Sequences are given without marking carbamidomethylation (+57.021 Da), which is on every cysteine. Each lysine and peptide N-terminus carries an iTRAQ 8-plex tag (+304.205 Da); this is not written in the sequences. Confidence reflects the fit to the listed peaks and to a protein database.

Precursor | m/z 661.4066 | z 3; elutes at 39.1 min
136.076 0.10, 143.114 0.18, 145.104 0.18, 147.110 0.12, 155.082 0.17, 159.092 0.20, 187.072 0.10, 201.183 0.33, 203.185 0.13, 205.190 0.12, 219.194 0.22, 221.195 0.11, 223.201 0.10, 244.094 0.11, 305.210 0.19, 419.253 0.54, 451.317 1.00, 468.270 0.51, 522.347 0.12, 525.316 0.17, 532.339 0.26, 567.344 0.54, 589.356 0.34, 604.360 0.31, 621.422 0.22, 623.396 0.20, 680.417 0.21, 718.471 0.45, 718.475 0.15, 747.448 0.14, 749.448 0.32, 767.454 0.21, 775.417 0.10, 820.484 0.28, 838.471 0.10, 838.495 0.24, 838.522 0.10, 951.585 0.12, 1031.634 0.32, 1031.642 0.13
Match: YVISAIPPTLTAK, 0.99
Modified residues: only the fixed ones; Elemental formula: C79[13C]14H156N20[15N]2O24; Mass error: -4.7 ppm; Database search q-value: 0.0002; Protein match: Amine oxidase (MAOA, A0ABI7VU70); Neutral mass: 1981.198 Da
Ion assignments:
136.076 0.10 (imm(Y)), 143.114 0.18 (none), 145.104 0.18 (none), 147.110 0.12 (none), 155.082 0.17 (none), 159.092 0.20 (none), 187.072 0.10 (none), 201.183 0.33 (none), 203.185 0.13 (none), 205.190 0.12 (none), 219.194 0.22 (none), 221.195 0.11 (none), 223.201 0.10 (none), 244.094 0.11 (none), 305.210 0.19 (cleaved tag), 419.253 0.54 (none), 451.317 1.00 (y1), 468.270 0.51 (b1), 522.347 0.12 (y2), 525.316 0.17 (none), 532.339 0.26 (none), 567.344 0.54 (b2), 589.356 0.34 (none), 604.360 0.31 (none), 621.422 0.22 (none), 623.396 0.20 (y3), 680.417 0.21 (b3), 718.471 0.45 (none), 718.475 0.15 (y4-H2O), 747.448 0.14 (none), 749.448 0.32 (b4-H2O), 767.454 0.21 (b4), 775.417 0.10 (none), 820.484 0.28 (b5-H2O), 838.471 0.10 (none), 838.495 0.24 (b5), 838.522 0.10 (none), 951.585 0.12 (b6), 1031.634 0.32 (none), 1031.642 0.13 (y7)

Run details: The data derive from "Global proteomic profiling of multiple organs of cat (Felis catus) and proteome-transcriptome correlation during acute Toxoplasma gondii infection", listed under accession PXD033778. Source organism: Felis catus. Experimental condition: time: 7 days post-infection. The protein sample was treated with trypsin for digestion. The mass spectrometer used for acquisition was TripleTOF 5600.